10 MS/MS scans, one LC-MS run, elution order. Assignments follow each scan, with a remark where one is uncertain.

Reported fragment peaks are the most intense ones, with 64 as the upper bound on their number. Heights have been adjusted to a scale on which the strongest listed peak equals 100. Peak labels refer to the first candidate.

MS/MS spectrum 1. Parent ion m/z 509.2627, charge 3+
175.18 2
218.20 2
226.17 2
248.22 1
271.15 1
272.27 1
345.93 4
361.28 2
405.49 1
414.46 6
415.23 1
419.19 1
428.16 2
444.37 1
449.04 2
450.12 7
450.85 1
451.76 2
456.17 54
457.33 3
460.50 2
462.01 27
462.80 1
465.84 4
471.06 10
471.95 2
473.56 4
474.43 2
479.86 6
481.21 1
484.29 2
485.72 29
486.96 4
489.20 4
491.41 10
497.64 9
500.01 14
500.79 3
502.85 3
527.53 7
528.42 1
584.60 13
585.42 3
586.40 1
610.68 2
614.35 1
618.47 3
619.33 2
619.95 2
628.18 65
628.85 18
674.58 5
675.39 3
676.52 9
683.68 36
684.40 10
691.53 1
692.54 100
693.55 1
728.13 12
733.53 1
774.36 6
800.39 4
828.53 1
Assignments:
489.20: y4
471.06: y8 2+
584.60: y10 2+
628.18: y11 2+
692.54: y12 2+
728.13: y13 2+
485.72: y13 3+
676.52: b13 2+
456.17: y12-H2O 3+
462.01: b9 2+ or y12 3+
Peptide call: AAQSNLIHSN(+0.98)KADR 90%; else AAQSN(+0.98)LIHSNKADR 5%
Same sequence; the site is what is uncertain.

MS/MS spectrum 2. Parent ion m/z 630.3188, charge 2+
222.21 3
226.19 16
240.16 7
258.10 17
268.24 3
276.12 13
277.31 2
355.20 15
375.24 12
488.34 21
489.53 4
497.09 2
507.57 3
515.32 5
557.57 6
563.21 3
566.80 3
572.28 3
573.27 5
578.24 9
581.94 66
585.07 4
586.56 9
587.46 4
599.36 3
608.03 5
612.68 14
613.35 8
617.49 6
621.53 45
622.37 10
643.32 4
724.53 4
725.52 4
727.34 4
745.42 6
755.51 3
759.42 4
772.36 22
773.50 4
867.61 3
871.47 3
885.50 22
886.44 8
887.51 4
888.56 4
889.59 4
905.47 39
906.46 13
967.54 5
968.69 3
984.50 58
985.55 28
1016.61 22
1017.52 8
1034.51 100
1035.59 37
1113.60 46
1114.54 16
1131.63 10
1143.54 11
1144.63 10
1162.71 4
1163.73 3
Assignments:
276.12: y2
375.24: y3
488.34: y4
617.49: y5
745.42: y6
905.47: y7
1034.51: y8
1162.71: y9
581.94: y9 2+
226.19: b2
355.20: b3
515.32: b4
643.32: b5
772.36: b6
885.50: b7
984.50: b8
1113.60: b9
258.10: y2-H2O
599.36: y5-H2O
727.34: y6-H2O
967.54: b8-NH3
621.53: prec-H2O 2+
489.53: y4 13C
773.50: b6 13C
886.44: b7 13C
906.46: y7 13C
968.69: b8-NH3 13C
985.55: b8 13C
1035.59: y8 13C
1114.54: b9 13C
1163.73: y9 13C
Peptide call: PKEC(+57.02)QELVEK 99%

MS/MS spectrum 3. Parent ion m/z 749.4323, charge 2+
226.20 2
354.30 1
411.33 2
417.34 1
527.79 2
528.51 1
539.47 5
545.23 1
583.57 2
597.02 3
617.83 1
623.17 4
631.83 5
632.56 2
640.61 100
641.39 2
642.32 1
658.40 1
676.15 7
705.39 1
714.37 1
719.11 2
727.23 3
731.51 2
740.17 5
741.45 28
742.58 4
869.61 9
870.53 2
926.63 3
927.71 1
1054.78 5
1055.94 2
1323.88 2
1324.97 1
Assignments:
417.34: y3
741.45: y6
869.61: y7
1054.78: y8
527.79: y8 2+
640.61: y10 2+
676.15: y11 2+
1323.88: b11
742.58: y6 13C
870.53: y7 13C
1055.94: y8 13C
1324.97: b11 13C
Peptide call: FAPQK(+57.02)KPVQIER 40%; else FAPQKK(+57.02)PVQIER 30%; else something else 30%
Same sequence; the site is what is uncertain.

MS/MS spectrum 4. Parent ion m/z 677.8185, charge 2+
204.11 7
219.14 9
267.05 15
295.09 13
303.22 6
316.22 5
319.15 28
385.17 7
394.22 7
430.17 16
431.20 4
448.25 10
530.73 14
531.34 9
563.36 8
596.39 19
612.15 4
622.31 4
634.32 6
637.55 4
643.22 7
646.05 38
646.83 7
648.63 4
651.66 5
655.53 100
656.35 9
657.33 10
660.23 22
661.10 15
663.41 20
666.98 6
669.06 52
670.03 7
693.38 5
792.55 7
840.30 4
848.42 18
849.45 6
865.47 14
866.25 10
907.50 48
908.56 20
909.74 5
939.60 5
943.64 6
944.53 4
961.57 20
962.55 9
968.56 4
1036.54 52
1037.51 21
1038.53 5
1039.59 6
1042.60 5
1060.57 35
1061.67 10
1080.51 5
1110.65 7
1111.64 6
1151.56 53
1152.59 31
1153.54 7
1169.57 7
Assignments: no ion series assigned
Peptide call: no reliable match

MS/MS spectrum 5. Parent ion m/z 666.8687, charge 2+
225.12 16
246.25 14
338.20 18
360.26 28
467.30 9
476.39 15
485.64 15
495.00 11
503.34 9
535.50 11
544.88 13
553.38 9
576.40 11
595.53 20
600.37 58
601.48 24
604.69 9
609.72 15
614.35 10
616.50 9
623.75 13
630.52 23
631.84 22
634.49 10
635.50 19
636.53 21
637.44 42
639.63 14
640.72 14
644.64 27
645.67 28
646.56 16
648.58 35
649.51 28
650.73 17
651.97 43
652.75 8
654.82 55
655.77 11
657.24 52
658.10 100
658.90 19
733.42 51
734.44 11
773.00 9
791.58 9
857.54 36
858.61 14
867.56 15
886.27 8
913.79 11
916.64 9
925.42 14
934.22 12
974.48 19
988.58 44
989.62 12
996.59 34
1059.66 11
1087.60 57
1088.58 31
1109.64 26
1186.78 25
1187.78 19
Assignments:
246.25: y2
476.39: y4
733.42: y7
553.38: y11 2+
600.37: b6
857.54: b9
988.58: b10
1087.60: b11
1186.78: b12
467.30: b5-H2O
1059.66: a11
495.00: b10 2+ or y10-H2O 2+
658.10: prec-H2O 2+
601.48: b6 13C
734.44: y7 13C
858.61: b9 13C
989.62: b10 13C
1088.58: b11 13C
1187.78: b12 13C
Peptide call: RAVGTN(+0.98)GSIMVVK 99%

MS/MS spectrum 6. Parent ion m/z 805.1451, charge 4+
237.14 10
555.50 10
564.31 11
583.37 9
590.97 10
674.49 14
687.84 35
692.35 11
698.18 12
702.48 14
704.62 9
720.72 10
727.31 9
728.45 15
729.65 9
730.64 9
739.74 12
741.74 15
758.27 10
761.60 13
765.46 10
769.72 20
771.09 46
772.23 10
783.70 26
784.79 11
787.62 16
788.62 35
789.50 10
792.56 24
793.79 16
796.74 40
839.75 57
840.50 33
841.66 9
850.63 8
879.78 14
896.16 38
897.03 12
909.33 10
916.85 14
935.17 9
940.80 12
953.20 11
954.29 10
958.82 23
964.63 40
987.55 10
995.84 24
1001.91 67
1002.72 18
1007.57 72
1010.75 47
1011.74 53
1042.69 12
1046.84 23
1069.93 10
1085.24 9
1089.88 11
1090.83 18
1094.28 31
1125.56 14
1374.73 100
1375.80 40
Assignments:
702.48: y6
1374.73: y12
687.84: y12 2+
839.75: y15 2+
896.16: y16 2+
1010.75: y18 2+
1089.88: y20 2+
940.80: y26 3+
964.63: y27 3+
583.37: b6
840.50: b8
564.31: b11 2+
771.09: b15 2+
1094.28: b21 2+
841.66: b8 13C
1375.80: y12 13C
Peptide call: AQQAAIKEEASANN(+0.98)LSDTSQEAQEVQEAKK 35%; else AQQAAIKEEASAN(+0.98)NLSDTSQEAQEVQEAKK 35%; else AQQAAIKEEASANNLSDTSQEAQEVQEAKK via the M+1 peak 10%; else something else 20%

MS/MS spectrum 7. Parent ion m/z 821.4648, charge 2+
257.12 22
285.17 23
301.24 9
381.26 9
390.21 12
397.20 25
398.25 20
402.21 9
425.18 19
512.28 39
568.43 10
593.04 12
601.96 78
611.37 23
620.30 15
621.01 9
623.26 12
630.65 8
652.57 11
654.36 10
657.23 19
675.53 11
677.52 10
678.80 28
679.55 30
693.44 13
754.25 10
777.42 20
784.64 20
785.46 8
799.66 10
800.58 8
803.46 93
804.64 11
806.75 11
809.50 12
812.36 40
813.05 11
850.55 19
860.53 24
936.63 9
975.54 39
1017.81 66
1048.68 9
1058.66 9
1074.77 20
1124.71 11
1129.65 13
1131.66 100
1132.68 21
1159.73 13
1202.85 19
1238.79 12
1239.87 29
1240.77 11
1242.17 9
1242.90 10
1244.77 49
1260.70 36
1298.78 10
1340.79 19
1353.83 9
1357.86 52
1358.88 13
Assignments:
390.21: y3
860.53: y7
975.54: y8
1074.77: y9
1131.66: y10
1244.77: y11
1357.86: y12
679.55: y12 2+
285.17: b2
398.25: b3
568.43: b5
1124.71: b10
1340.79: y12-NH3
381.26: b3-NH3
257.12: a2
812.36: prec-H2O 2+
1132.68: y10 13C
1358.88: y12 13C
Peptide call: (+57.02)-NILLGVDTQLKNEK 55%; else something else 45%

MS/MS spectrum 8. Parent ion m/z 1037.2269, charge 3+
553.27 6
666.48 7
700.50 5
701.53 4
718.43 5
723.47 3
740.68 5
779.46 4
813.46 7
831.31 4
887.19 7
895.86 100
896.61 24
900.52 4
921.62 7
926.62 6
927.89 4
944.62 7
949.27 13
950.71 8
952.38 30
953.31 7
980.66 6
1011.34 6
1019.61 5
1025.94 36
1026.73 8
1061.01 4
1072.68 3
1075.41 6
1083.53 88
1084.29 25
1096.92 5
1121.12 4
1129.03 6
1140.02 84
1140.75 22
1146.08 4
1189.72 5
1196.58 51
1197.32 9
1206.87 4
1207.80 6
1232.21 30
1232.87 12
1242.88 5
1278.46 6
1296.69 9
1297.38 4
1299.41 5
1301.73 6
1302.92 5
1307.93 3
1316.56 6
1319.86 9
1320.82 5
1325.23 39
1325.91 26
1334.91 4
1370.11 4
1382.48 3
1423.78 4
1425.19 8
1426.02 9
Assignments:
723.47: y6
895.86: y16 2+
952.38: y17 2+
1025.94: y18 2+
1083.53: y19 2+
1140.02: y20 2+
1196.58: y21 2+
1232.21: y22 2+
1296.69: y23 2+
1325.23: y24 2+
718.43: b7
944.62: b9
1319.86: b12
1072.68: b20 2+
1307.93: b24 2+
813.46: b8-H2O
926.62: b9-H2O
1301.73: b12-H2O
950.71: y26 3+ or b18-NH3 2+
1302.92: b12-H2O 13C
1320.82: b12 13C
Peptide call: LFSIGEALIDFIPNVTN(+0.98)ANLKDVQTFTK 35%; else LFSIGEALIDFIPN(+0.98)VTNANLKDVQTFTK 25%; else LFSIGEALIDFIPNVTNAN(+0.98)LKDVQTFTK 25%; else something else 15%

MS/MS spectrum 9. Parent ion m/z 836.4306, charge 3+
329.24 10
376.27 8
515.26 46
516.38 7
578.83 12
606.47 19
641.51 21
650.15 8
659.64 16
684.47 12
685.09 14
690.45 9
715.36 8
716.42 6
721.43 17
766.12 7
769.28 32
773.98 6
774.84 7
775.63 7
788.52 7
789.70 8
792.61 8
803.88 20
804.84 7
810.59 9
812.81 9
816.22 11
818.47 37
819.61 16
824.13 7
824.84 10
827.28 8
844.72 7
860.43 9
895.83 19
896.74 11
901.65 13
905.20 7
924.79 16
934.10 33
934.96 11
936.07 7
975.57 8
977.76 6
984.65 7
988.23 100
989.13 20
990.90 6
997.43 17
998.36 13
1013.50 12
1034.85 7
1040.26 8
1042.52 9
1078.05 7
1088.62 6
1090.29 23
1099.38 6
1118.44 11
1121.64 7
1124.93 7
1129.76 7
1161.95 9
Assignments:
329.24: y3
515.26: y4
715.36: y6
803.88: y13 2+
860.43: y14 2+
934.10: y15 2+
1161.95: y19 2+
641.51: b6
788.52: b7
901.65: b8
1090.29: b18 2+
988.23: b17-H2O 2+
516.38: y4 13C
Peptide call: AIPIFVFLNDQ(+0.98)FEQETVWGPR 35%; else AIPIFVFLN(+0.98)DQFEQETVWGPR 25%; else AIPIFVFLNDQFEQ(+0.98)ETVWGPR 20%; else something else 20%
Same sequence; the site is what is uncertain.

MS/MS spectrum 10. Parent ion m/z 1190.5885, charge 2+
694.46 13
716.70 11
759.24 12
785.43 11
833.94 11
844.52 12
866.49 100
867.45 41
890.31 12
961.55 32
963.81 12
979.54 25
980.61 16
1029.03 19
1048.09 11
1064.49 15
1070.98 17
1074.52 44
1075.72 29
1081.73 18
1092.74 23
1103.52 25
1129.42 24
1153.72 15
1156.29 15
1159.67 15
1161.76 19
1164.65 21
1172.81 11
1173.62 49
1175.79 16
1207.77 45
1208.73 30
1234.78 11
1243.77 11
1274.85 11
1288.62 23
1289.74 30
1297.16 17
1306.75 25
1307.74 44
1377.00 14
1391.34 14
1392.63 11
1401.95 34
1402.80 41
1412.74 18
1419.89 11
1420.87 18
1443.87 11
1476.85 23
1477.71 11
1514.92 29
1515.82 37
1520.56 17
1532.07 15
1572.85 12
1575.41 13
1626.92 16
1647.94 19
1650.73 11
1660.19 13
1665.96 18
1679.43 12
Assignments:
694.46: y5
866.49: y7
979.54: y8
1092.74: y9
1207.77: y10
1306.75: y11
1419.89: y12
961.55: b9
1074.52: b10
1173.62: b11
1288.62: b12
1401.95: b13
1514.92: b14
1289.74: y11-NH3
867.45: y7 13C
980.61: y8 13C
1208.73: y10 13C
Peptide call: (+26.02)-ALGFSSDQEIVDLLGDNEYLR 40%; else something else 60%

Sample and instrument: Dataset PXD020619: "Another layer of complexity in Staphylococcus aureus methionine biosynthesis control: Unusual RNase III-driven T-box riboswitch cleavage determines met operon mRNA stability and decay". The material is from Staphylococcus aureus subsp. aureus str. Newman. The proteins underwent trypsin digestion. Fragmentation | CID. Fragment m/z values are accurate only to about 0.5.